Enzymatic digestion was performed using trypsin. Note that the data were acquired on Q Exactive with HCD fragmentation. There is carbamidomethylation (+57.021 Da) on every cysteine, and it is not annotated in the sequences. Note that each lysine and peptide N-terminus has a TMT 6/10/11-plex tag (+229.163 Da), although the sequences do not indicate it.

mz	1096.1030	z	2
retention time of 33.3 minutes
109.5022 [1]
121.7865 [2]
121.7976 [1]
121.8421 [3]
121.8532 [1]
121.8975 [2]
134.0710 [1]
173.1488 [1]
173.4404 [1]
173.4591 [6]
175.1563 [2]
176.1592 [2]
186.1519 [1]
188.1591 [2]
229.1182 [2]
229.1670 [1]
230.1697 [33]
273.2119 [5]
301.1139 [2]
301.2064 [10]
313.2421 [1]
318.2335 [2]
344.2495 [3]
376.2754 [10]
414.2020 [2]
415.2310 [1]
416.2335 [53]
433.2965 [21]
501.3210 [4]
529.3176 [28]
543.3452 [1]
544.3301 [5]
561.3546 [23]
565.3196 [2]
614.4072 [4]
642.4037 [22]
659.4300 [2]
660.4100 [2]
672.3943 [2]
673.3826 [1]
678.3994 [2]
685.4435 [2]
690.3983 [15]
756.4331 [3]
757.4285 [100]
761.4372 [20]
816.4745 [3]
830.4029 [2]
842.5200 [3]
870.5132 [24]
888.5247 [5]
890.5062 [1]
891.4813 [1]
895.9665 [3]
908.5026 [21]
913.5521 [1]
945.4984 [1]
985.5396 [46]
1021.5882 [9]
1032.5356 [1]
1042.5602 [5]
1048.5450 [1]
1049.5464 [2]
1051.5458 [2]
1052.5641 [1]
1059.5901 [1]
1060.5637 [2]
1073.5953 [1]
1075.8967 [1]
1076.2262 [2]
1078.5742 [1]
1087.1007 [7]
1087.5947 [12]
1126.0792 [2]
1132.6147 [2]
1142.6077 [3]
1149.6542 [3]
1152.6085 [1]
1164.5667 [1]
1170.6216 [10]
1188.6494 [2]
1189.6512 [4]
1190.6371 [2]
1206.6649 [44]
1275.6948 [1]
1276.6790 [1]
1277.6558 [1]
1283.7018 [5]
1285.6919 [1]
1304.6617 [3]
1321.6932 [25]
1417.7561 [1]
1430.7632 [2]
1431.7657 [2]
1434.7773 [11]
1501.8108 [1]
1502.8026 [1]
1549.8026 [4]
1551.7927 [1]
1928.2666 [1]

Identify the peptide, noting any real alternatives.
ADLLDIN(deam)GQIFAEQGK [99%]

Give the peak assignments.
DL internal = 229.1182 | whole tag = 230.1697 | a1 = 273.2119 | N(deam)GQ internal = 301.1139 | b1 = 301.2064 | y1 = 376.2754 | b2 = 416.2335 | y2 = 433.2965 | a3 = 501.3210 | b3 = 529.3176 | y3-18 = 543.3452 | y3-17 = 544.3301 | y3 = 561.3546 | a4 = 614.4072 | b4 = 642.4037 | y4 = 690.3983 | b5 = 757.4285 | y5 = 761.4372 | a6 = 842.5200 | b6 = 870.5132 | y6-17 = 891.4813 | y6 = 908.5026 | b7 = 985.5396 | y7 = 1021.5882 | b8 = 1042.5602 | precursor-18^2 = 1087.1007 | precursor-17^2 = 1087.5947 | y8-17 = 1132.6147 | y8 = 1149.6542 | b9-18 = 1152.6085 | b9 = 1170.6216 | y9-18 = 1188.6494 | y9 = 1206.6649 | b10 = 1283.7018 | y10-17 = 1304.6617 | y10 = 1321.6932 | y11-17 = 1417.7561 | b11 = 1430.7632 | b11 13C = 1431.7657 | y11 = 1434.7773 | b12 = 1501.8108 | b12 13C = 1502.8026 | y12 = 1549.8026

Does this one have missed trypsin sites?
No missed sites.

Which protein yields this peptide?
Malate dehydrogenase [NADP], chloroplastic (At5g58330, Q8H1E2), residues 194 to 209; it is shared, with other genes numbering 2.